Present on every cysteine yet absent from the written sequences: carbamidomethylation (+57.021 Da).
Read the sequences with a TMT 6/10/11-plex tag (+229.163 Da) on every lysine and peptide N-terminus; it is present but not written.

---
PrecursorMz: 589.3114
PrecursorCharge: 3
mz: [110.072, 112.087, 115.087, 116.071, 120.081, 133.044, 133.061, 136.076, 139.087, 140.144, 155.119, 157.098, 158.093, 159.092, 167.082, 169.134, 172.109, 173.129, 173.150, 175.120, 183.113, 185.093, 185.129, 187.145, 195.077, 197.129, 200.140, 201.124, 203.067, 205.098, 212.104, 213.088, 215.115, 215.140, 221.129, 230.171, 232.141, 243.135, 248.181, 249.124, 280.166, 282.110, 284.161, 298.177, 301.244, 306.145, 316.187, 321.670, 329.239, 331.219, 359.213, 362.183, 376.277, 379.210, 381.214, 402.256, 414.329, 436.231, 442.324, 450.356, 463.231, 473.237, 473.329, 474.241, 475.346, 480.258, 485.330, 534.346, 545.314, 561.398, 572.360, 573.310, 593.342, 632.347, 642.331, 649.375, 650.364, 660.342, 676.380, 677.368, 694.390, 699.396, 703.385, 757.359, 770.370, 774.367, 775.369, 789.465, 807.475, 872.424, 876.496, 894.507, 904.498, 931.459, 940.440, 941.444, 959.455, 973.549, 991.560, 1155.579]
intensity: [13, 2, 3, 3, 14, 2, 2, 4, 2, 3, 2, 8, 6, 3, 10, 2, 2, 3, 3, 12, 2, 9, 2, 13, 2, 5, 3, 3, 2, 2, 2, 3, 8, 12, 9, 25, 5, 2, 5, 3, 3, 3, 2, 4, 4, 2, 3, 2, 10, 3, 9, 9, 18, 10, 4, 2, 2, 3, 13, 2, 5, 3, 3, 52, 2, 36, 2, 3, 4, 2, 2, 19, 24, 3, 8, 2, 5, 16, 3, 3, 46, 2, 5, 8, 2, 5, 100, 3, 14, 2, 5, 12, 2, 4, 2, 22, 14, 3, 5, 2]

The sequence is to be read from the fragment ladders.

With a charge of 3+, the precursor at m/z 589.3114 amounts to 1764.912 Da as a neutral molecule.

The y-ion series, read from the C-terminus, with a start of 19.018 (water plus a proton):
y1 175.120: +156.102 = R
y2 232.141: +57.021 = G
y3 379.210: +147.069 = F
y4 480.258: +101.048 = T
y5 593.342: +113.084 = L/I
y6 694.390: +101.048 = T
y7 807.475: +113.085 = L/I
y8 894.507: +87.032 = S
y9 991.560: +97.053 = P
How far from the last y ion to MH+? 774.36 = an unresolved gap

From the N-terminus, the b series, with one proton (1.007) as its origin:
b1 359.213: +358.206 = E with the terminal +229.16
b2 474.241: +115.028 = tentatively D
b3 573.310: +99.069 = V
b4 660.342: +87.032 = S
b5 775.369: +115.027 = D
b6 872.424: +97.055 = P
b7 959.455: +87.031 = S

Together the steps give E[gap 115.028]VSDPSLTLTFGR, with each open stretch written as its mass. L stands for leucine or isoleucine, which have the same mass.

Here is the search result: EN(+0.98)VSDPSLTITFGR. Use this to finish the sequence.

N(+0.98) weighs 115.027, for the gap of 115.028.
The whole peptide comes to 1764.910 Da, against 1764.912 measured.

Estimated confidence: 0.99
Interpreted peaks:
* 112.087 = imm R-NH3
* 120.081 = imm F
* 157.098 = internal PS-CO
* 158.093 = y1-NH3
* 167.082 = internal PS-H2O
* 173.129 = internal SL-CO
* 175.120 = y1
* 183.113 = internal SL-H2O
* 185.093 = internal PS
* 187.145 = internal LT-CO
* 197.129 = internal LT-H2O
* 201.124 = internal SL
* 203.067 = internal SD
* 205.098 = internal FG
* 213.088 = internal DP
* 215.115 = y2-NH3
* 215.140 = internal LT
* 221.129 = internal TF-CO
* 230.171 = cleaved tag
* 232.141 = y2
* 249.124 = internal TF
* 280.166 = internal PSL-H2O
* 298.177 = internal PSL
* 306.145 = internal TFG
* 316.187 = internal TIT
* 331.219 = a1
* 359.213 = b1
* 362.183 = y3-NH3
* 379.210 = y3
* 463.231 = y4-NH3
* 474.241 = b2
* 480.258 = y4
* 545.314 = a3
* 573.310 = b3
* 593.342 = y5
* 632.347 = a4
* 642.331 = b4-H2O
* 660.342 = b4
* 676.380 = y6-H2O
* 677.368 = y6-NH3
* 694.390 = y6
* 757.359 = b5-H2O
* 775.369 = b5
* 789.465 = y7-H2O
* 807.475 = y7
* 872.424 = b6
* 876.496 = y8-H2O
* 894.507 = y8
* 931.459 = a7
* 941.444 = b7-H2O
* 959.455 = b7
* 973.549 = y9-H2O
* 991.560 = y9
* 1155.579 = b9-H2O